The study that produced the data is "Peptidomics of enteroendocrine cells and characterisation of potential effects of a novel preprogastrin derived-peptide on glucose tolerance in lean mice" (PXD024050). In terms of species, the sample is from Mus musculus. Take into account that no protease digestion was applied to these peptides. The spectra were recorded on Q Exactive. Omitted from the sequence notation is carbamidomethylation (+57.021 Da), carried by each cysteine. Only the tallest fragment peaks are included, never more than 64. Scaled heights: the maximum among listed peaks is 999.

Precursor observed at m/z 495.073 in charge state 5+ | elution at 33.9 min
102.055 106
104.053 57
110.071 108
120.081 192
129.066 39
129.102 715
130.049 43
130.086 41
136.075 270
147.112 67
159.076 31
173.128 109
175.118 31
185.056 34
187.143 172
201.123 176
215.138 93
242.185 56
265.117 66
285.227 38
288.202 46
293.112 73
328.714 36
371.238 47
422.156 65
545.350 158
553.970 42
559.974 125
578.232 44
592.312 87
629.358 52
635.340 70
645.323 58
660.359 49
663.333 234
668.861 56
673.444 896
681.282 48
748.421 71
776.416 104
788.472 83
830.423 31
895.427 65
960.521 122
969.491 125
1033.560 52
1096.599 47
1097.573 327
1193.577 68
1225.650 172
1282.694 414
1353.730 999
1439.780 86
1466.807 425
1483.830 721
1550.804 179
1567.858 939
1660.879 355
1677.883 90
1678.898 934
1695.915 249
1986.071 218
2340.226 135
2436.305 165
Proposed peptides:
  IKYEELQTLAGKHGDDLRRTK: 99%
Modified residues: none | Calculated monoisotopic mass: 2470.3292 Da | Intensity explained: 68% | Backbone bonds with an ion: 12 of 20 | Protein: Keratin, type II cytoskeletal 8 (Krt8, P11679) | Protein positions: 290-310 | Neutral mass: 2470.329 Da | Order not shown by the fragments: I1-K2, Y3-E5, G11-K12, G14-D15, L17-T20
Fragment annotation:
imm. E: 102.055
imm. H: 110.071
internal AG: 129.066
y1-H2O: 129.102
y1-NH3: 130.086
imm. Y: 136.075
y1: 147.112
internal TL-CO: 187.143
internal TL: 215.138
b2: 242.185
internal YE-CO: 265.117
internal YE: 293.112
y5-NH3++: 328.714
internal YEE: 422.156
a5: 635.340
b5-H2O: 645.323
b5: 663.333
y12-NH3++: 668.861
y5: 673.444
a6: 748.421
b6: 776.416
y6: 788.472
y8: 960.521
y9: 1097.573
y11: 1282.694
y12: 1353.730
y13: 1466.807
y14: 1567.858
y15-NH3: 1678.898
y15: 1695.915
y20-H2O: 2340.226